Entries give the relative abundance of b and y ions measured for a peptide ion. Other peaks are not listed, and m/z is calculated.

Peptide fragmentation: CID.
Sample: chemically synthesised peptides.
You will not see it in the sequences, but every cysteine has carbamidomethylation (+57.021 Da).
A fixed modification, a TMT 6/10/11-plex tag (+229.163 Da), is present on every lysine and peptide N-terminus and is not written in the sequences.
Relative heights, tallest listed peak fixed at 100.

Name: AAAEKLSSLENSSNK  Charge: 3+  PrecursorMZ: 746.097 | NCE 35
* 301.207 -> 1 (b1)
* 376.276 -> 17 (y1)
* 465.295 -> 32 (b5++)
* 490.319 -> 17 (y2)
* 521.837 -> 23 (b6++)
* 554.296 -> 2 (y8++)
* 565.353 -> 36 (b7++)
* 572.324 -> 3 (b4)
* 577.351 -> 30 (y3)
* 597.812 -> 2 (y9++)
* 608.869 -> 46 (b8++)
* 654.354 -> 2 (y10++)
* 664.383 -> 33 (y4)
* 665.411 -> 48 (b9++)
* 729.932 -> 100 (b10++)
* 778.426 -> 46 (y5)
* 786.953 -> 37 (b11++)
* 830.470 -> 42 (b12++)
* 832.983 -> 4 (y11++)
* 873.986 -> 16 (b13++)
* 897.504 -> 1 (y12++)
* 907.468 -> 39 (y6)
* 929.582 -> 8 (b5)
* 931.007 -> 13 (b14++)
* 933.023 -> 3 (y13++)
* 968.541 -> 1 (y14++)
* 1020.552 -> 8 (y7)
* 1042.666 -> 13 (b6)
* 1107.584 -> 7 (y8)
* 1129.698 -> 4 (b7)
* 1194.616 -> 7 (y9)
* 1216.730 -> 3 (b8)
* 1307.700 -> 2 (y10)
* 1329.814 -> 2 (b9)
* 1458.857 -> 2 (b10)

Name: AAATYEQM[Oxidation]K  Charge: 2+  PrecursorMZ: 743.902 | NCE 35
* 301.207 -> 14 (b1)
* 372.244 -> 15 (b2)
* 376.276 -> 12 (y1)
* 390.710 -> 100 (y4++)
* 443.282 -> 18 (b3)
* 472.241 -> 2 (y5++)
* 522.765 -> 2 (y6++)
* 523.311 -> 8 (y2)
* 544.329 -> 16 (b4)
* 558.284 -> 1 (y7++)
* 651.370 -> 20 (y3)
* 707.393 -> 19 (b5)
* 780.412 -> 7 (y4)
* 836.435 -> 33 (b6)
* 943.476 -> 11 (y5)
* 964.494 -> 9 (b7)
* 1044.523 -> 12 (y6)
* 1111.529 -> 6 (b8)
* 1115.560 -> 11 (y7)
* 1186.598 -> 9 (y8)

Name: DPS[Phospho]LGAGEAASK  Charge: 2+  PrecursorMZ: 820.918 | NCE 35
* 345.197 -> 100 (b1)
* 376.276 -> 16 (y1)
* 431.745 -> 4 (y7++)
* 442.250 -> 2 (b2)
* 460.256 -> 2 (y8++)
* 463.308 -> 15 (y2)
* 516.798 -> 1 (y9++)
* 534.345 -> 12 (y3)
* 600.297 -> 13 (y10++)
* 605.382 -> 29 (y4)
* 609.248 -> 2 (b3)
* 648.824 -> 6 (y11++)
* 722.332 -> 18 (b4)
* 734.425 -> 9 (y5)
* 779.354 -> 10 (b5)
* 791.446 -> 33 (y6)
* 850.391 -> 11 (b6)
* 862.483 -> 11 (y7)
* 907.412 -> 2 (b7)
* 919.505 -> 41 (y8)
* 1032.589 -> 36 (y9)
* 1036.455 -> 13 (b8)
* 1107.492 -> 4 (b9)
* 1178.529 -> 6 (b10)
* 1199.587 -> 38 (y10)
* 1265.561 -> 5 (b11)
* 1296.640 -> 77 (y11)

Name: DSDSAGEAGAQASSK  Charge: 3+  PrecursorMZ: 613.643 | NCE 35
* 345.197 -> 3 (b1)
* 375.221 -> 15 (y5++)
* 376.276 -> 82 (y1)
* 439.251 -> 6 (y7++)
* 463.308 -> 61 (y2)
* 474.769 -> 9 (y8++)
* 539.291 -> 15 (y9++)
* 547.256 -> 21 (b3)
* 550.340 -> 100 (y3)
* 567.801 -> 6 (y10++)
* 603.320 -> 24 (y11++)
* 621.377 -> 39 (y4)
* 646.836 -> 55 (y12++)
* 704.349 -> 21 (y13++)
* 705.325 -> 21 (b5)
* 749.435 -> 15 (y5)
* 762.347 -> 6 (b6)
* 820.473 -> 9 (y6)
* 877.494 -> 3 (y7)
* 891.389 -> 36 (b7)
* 962.426 -> 18 (b8)
* 1019.448 -> 6 (b9)
* 1090.485 -> 12 (b10)

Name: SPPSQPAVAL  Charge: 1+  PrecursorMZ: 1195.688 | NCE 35
* 470.297 -> 3 (y5)
* 598.340 -> 5 (b4)
* 726.398 -> 35 (b5)
* 782.441 -> 2 (y8)
* 823.451 -> 1 (b6)
* 879.493 -> 100 (y9)
* 894.488 -> 15 (b7)
* 993.557 -> 41 (b8)
* 1064.594 -> 29 (b9)